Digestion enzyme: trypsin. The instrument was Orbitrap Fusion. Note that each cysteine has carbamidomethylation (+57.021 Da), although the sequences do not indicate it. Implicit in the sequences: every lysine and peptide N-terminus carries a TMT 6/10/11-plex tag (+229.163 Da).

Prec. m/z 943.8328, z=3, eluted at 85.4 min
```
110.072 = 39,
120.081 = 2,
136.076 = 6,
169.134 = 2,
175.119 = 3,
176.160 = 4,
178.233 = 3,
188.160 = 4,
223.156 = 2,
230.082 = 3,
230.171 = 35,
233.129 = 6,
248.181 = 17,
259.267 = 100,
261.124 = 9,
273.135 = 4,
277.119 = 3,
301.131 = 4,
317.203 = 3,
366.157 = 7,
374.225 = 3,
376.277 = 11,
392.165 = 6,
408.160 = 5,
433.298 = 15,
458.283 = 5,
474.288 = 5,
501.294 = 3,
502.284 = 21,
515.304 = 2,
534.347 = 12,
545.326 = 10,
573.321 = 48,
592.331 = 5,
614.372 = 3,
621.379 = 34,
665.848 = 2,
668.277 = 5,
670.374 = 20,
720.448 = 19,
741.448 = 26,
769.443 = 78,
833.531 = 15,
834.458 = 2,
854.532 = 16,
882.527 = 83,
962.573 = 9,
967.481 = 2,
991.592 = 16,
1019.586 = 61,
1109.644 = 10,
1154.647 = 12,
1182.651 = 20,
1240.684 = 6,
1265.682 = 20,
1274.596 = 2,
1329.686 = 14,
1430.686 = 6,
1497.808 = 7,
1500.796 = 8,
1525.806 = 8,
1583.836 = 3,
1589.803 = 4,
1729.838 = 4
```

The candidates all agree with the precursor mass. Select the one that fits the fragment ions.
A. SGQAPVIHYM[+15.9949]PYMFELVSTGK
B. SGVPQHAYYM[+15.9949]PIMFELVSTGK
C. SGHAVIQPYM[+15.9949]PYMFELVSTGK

Best fit: A
Count the b and y ions that match: 21 for A, 12 for B and 16 for C.

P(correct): 99%
Labelled peaks:
imm. H	110.072
imm. F	120.081
imm. Y	136.076
whole tag	230.171
internal-PY-CO	233.129
internal-PY	261.124
internal-HY-CO	273.135
internal-FE	277.119
internal-HY	301.131
b1	317.203
b2	374.225
y1	376.277
internal-PYM	392.165
internal-YM[+15.9949]P	408.160
y2	433.298
a3	474.288
b8-H2O(2+)	501.294
b3	502.284
y3	534.347
a4	545.326
b4	573.321
y4	621.379
internal-PYMFE	668.277
b5	670.374
y5	720.448
a6	741.448
b6	769.443
y6	833.531
a7	854.532
b7	882.527
y7	962.573
a8	991.592
b8	1019.586
y8	1109.644
b9	1182.651
y9	1240.684
b10-CH4SO	1265.682
b10	1329.686
y11	1500.796
b12-CH4SO	1525.806
y12-CH4SO	1583.836
b12	1589.803